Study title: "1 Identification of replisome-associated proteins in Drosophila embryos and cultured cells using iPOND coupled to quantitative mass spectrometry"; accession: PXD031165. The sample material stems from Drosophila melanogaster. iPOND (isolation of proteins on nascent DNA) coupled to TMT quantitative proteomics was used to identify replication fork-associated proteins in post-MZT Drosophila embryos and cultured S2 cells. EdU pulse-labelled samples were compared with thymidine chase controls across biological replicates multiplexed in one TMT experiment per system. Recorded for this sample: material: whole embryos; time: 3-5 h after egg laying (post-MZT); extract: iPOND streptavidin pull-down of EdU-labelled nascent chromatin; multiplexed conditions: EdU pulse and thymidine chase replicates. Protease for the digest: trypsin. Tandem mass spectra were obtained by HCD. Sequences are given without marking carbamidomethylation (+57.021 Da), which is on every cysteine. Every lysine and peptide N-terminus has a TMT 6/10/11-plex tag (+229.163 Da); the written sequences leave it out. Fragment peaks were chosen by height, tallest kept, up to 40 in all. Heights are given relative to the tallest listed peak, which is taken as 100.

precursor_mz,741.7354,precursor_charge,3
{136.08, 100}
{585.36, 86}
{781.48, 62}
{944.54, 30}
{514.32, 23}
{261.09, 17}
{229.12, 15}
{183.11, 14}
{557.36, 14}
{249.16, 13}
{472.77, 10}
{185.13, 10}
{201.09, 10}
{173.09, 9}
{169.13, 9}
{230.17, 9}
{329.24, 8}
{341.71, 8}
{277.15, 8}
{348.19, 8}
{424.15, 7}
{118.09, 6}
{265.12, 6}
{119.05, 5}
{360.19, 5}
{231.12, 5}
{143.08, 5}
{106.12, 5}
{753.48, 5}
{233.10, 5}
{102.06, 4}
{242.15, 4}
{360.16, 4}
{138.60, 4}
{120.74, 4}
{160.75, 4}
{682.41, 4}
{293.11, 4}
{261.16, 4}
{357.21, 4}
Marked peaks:
| m/z | ion |
|---|---|
| 118.09 | y1 |
| 329.24 | b1 |
| 514.32 | b4 |
| 585.36 | b5 |
| 682.41 | b6 |
| 781.48 | b7 |
| 944.54 | b8 |
| 229.12 | y2-H2O |
| 557.36 | a5 |
| 753.48 | a7 |
| 143.08 | int AA |
| 173.09 | int AE-CO |
| 185.13 | int LA |
| 201.09 | int AE |
| 231.12 | int VM |
| 233.10 | int ME-CO |
| 242.15 | int AAV |
| 249.16 | int YL-CO |
| 261.09 | int ME |
| 265.12 | int EY-CO |
| 277.15 | int YL |
| 293.11 | int EY |
| 348.19 | int YLA |
| 360.16 | int VME |
| 360.19 | int PVY |
| 424.15 | int MEY |
| 102.06 | immonium E |
| 136.08 | immonium Y |
| 230.17 | whole tag |
Call: VGAGAPVYLAAVMEYLAAEV, 90%
Modifications: only the fixed ones
Formula: C100[13C]4H164N21[15N]O29S
Calculated monoisotopic mass: 2222.1860 Da
Explained intensity: 87%
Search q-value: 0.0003
Measured neutral mass: 2222.184 Da
Cleavage: one end was not made by the enzyme
Residues the ladder does not order: G2-G4, L9-E19